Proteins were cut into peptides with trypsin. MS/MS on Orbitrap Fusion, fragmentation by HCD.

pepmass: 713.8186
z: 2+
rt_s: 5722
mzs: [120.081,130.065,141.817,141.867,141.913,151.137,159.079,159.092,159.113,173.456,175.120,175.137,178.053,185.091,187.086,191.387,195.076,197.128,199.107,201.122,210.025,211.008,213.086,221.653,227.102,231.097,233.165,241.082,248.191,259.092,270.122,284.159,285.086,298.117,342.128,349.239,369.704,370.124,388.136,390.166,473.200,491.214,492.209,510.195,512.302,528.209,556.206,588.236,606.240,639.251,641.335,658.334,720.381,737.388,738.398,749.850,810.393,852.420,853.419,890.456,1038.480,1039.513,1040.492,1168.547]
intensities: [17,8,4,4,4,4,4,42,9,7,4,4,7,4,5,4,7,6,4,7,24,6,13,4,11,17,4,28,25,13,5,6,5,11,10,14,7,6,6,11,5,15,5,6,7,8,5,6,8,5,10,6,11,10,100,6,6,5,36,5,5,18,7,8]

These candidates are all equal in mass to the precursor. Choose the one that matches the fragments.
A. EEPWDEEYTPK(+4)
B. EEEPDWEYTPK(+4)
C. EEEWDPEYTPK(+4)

Final answer: C, EEEWDPEYTPK(+4).

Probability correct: 0.99
Peak annotations:
* 151.137 = y1
* 159.092 = imm W
* 185.091 = int. DP-CO
* 199.107 = int. TP
* 213.086 = int. DP
* 227.102 = int. PE
* 231.097 = a2
* 241.082 = b2-H2O
* 248.191 = y2
* 259.092 = b2
* 342.128 = int. DPE
* 349.239 = y3
* 369.704 = y6(2+)
* 370.124 = b3-H2O
* 388.136 = b3
* 390.166 = int. PEY
* 491.214 = int. PEYT
* 512.302 = y4
* 528.209 = int. EWDP
* 556.206 = b4-H2O
* 720.381 = y6-H2O
* 738.398 = y6
* 853.419 = y7
* 1039.513 = y8
* 1168.547 = y9